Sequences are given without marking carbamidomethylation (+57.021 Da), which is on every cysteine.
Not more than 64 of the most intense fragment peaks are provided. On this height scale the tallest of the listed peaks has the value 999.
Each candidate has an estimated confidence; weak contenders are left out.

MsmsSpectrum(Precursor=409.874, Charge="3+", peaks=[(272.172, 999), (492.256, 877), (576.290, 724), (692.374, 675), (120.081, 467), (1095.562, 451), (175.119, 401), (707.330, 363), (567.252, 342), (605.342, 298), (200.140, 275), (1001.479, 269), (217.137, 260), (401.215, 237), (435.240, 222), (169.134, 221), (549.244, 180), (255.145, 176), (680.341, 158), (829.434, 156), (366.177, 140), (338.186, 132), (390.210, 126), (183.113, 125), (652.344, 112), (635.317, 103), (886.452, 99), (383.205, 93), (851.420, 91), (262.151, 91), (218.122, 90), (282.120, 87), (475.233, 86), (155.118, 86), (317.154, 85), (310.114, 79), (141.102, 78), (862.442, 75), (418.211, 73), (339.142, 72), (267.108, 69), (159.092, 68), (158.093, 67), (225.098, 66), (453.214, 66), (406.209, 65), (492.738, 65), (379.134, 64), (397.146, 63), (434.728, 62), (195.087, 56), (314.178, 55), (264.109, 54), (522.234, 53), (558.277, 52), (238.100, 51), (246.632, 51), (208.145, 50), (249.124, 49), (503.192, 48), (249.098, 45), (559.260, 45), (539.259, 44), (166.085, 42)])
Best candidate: VEHSNIFEPR
Reliability: near certain
Mods: none; Monoisotopic mass: 1226.6044 Da; Share of listed intensity explained: 34%; Bonds covered: 7 of 9; Order taken from the database: V1-H3
Peak assignments:
m/z 272.172: y2+
m/z 120.081: imm F
m/z 175.119: y1+
m/z 567.252: b5+
m/z 401.215: y3+
m/z 549.244: b5-H2O+
m/z 255.145: y2-NH3+
m/z 680.341: b6+
m/z 366.177: b3+
m/z 338.186: a3+
m/z 652.344: a6+
m/z 383.205: y3-H2O+
m/z 862.442: y7+
m/z 339.142: internal HSN
m/z 158.093: y1-NH3+
m/z 453.214: b4+
m/z 539.259: a5+

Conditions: The study covers Spodoptera frugiperda and Trichoplusia ni. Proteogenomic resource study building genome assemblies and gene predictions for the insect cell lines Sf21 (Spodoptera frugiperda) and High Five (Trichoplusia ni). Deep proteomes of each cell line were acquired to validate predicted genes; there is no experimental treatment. Recorded for this sample: strain: High Five; material: cells; extract: tryptic peptides, high pH reversed-phase prefractionated; method: MaxQuant Andromeda peak list, HCD FTMS. Proteins were digested with trypsin. The peak lists were processed by MaxQuant, which moves fragments of known charge to their 1+ m/z.